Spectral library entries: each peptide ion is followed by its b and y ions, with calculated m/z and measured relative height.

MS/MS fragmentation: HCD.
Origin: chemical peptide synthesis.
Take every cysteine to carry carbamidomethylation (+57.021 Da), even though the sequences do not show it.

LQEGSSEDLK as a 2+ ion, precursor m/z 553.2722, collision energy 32
	864.395/999 y8
	242.150/579 b2
	735.352/470 y7
	260.197/270 y2
	591.298/120 y5
	375.224/110 y3
	147.113/90 y1
	678.330/80 y6
	371.193/70 b3
	504.266/50 y4
	992.453/50 y9
	496.730/40 y9(2+)

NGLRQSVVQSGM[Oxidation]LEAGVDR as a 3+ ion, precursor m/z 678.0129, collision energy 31
	646.315/999 y6
	755.416/963 b7
	854.484/856 b8
	517.273/820 y5
	759.400/714 y7
	1050.488/464 y10
	175.119/428 y1
	446.236/428 y4
	982.543/321 b9
	963.456/214 y9
	656.347/178 b6
	290.146/143 y2
	491.775/143 b9(2+)
	906.435/143 y8
	1069.575/143 b10
	1126.596/143 b11
	378.212/107 b7(2+)
	427.746/107 b8(2+)
	637.320/71 b12(2+)
	1178.547/71 y11
	172.072/36 b2
	453.721/36 y8(2+)
	563.802/36 b11(2+)
	589.777/36 y11(2+)
	1273.632/36 b12

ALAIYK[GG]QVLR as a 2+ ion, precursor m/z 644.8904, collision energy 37
	920.531/999 y6
	185.128/529 b2
	1104.652/490 y8
	256.166/430 b3
	757.468/400 y5
	1033.615/370 y7
	515.330/230 y4
	175.119/160 y1
	460.769/110 y6(2+)
	288.203/90 y2
	387.271/80 y3
	517.311/30 y7(2+)
	369.250/20 b4
	379.238/20 y5(2+)